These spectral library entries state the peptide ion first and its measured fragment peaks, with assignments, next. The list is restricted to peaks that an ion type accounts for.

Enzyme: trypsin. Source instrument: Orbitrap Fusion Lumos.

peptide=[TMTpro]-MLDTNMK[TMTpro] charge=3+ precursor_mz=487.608
305.21 23 cleaved tag
408.26 12 a1
436.25 74 b1
451.32 100 y1
549.34 29 b2
582.36 21 y2
664.36 53 b3
679.38 15 y3-17
737.42 13 a4
747.40 5 b4-18
765.41 11 b4
861.44 8 b5-18
879.46 13 b5
Confidence in the match: 99%

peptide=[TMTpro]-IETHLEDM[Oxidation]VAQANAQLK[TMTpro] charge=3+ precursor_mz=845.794
305.22 31 cleaved tag
393.23 20 b4^2+
418.30 16 b1
449.77 13 b5^2+
451.32 100 y1
514.29 21 b6^2+
564.41 25 y2
571.80 74 b7^2+
645.32 42 b8^2+
675.43 18 y3-17
694.86 31 b9^2+
763.50 27 y4
794.40 11 b11^2+
Confidence in the match: 99%